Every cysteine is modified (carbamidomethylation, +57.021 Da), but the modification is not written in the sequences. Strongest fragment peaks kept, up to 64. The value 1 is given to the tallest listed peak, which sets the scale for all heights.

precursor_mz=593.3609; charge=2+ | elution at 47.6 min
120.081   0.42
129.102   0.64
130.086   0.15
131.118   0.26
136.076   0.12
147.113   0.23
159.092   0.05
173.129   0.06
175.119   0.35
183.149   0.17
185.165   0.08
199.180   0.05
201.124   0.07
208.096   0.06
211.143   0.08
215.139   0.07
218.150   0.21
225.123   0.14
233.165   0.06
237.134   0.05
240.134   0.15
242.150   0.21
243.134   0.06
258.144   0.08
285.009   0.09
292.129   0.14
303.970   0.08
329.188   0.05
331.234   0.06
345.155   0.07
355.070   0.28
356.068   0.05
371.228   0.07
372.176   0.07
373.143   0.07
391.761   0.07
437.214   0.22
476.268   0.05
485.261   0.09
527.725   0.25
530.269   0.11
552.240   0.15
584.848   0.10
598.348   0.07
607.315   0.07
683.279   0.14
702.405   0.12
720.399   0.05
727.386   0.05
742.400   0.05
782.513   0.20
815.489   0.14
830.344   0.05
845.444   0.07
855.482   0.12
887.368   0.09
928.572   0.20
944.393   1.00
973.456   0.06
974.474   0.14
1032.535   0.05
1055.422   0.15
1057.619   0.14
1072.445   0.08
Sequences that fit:
#1 KELIEELIAK (confidence 99%)
Mods: none
Calculated monoisotopic mass: 1184.7016 Da
Bonds covered: 8 of 9
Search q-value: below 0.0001
From protein: Nucleolar protein 14 (NOP14, P78316)
Residues: 190-199
Species: Homo sapiens
Stretches of unproven order: none
Assignments: 147.113: y1; 218.150: y2; 331.234: y3; 702.405: y6; 815.489: y7; 928.572: y8; 1057.619: y9; 258.144: b2; 371.228: b3; 742.400: b6; 855.482: b7; 129.102: y1-H2O; 130.086: y1-NH3; 201.124: y2-NH3; 240.134: b2-H2O; 584.848: p-NH3^2+; 372.176: internal-IEE; 485.261: internal-ELIE

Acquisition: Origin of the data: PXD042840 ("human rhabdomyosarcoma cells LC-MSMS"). Species sampled: Homo sapiens. Conditions of this sample: strain: RD cell line; EV-A71 strain H; material: cells; medium: DMEM with 2% FBS; treatment: EV-A71 infection + vehicle (PBS); dose: MOI 0.01; time: 24 h. For digestion, trypsin was used. Instrument: Q Exactive HF; fragmentation: HCD.